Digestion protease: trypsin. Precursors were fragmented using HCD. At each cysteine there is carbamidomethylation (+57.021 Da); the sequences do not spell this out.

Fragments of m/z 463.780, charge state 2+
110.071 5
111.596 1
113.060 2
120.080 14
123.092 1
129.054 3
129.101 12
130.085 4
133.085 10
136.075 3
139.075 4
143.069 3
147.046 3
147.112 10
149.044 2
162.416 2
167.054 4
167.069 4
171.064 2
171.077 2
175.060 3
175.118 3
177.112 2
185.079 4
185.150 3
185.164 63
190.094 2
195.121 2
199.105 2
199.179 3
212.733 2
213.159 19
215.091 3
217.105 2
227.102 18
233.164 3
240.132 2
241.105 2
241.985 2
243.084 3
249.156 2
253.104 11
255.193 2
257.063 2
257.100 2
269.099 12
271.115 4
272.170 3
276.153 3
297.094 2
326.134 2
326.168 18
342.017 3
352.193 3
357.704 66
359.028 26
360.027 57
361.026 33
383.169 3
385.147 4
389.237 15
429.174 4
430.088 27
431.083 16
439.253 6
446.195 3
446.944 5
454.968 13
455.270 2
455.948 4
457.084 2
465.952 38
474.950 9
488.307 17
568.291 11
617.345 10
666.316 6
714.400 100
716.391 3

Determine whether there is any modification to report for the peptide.
No.

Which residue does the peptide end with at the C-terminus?
Lysine [K].

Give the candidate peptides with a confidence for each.
VLPEVLEK
Assignment confidence: very strong

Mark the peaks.
- 129.101: y1-H2O
- 130.085: y1-NH3
- 147.112: y1
- 185.164: a2
- 199.105: internal PE-CO
- 213.159: b2
- 227.102: internal PE
- 276.153: y2
- 326.168: internal PEV
- 357.704: y6^2
- 389.237: y3
- 439.253: b4
- 455.270: p-NH3^2
- 488.307: y4
- 568.291: internal PEVLE
- 617.345: y5
- 714.400: y6

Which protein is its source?
Interleukin-1 receptor type 1 (IL1R1, P14778), residues 410 to 417.